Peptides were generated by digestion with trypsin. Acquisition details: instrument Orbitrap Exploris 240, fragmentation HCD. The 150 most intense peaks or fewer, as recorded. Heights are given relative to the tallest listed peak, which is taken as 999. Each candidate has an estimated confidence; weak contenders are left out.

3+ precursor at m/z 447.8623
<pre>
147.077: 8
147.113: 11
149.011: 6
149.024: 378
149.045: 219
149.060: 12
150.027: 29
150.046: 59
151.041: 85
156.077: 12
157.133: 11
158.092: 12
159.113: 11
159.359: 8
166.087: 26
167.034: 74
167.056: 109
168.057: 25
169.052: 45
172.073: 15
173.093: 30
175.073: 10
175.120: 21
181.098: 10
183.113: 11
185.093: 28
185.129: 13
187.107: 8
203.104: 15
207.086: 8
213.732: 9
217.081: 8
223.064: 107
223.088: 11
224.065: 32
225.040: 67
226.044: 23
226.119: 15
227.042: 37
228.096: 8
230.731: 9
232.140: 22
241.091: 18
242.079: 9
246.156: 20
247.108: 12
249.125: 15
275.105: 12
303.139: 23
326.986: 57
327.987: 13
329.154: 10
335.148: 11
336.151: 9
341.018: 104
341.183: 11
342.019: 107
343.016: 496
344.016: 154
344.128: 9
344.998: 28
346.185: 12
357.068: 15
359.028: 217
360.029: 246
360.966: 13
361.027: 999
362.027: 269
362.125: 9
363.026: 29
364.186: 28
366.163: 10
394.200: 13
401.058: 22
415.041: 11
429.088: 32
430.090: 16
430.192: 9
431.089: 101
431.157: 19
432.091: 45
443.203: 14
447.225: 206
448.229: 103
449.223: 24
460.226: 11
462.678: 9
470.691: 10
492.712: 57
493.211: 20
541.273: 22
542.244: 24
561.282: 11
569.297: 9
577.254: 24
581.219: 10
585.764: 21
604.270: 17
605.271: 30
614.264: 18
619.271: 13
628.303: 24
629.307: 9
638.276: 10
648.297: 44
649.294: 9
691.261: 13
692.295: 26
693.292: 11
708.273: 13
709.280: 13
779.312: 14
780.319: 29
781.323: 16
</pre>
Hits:
1. NGSVSGEGATNNGR with a sodium ion in place of a proton (+21.982 Da); the site is not settled (40%)
2. anything else (60%)
Ion assignments:
  175.120 y1+
  232.140 y2+
  346.185 y3+
  460.226 y4+
  561.282 y5+
  492.712 y10++
  542.244 y11++
  585.764 y12++
  614.264 y13++
  172.073 b2+
  158.092 y1-NH3+
  329.154 y3-NH3+
  443.203 y4-NH3+
  577.254 y12-NH3++
  605.271 y13-H2O++
  241.091 b3-H2O+
  242.079 b3-NH3+
  493.211 y10++ iso1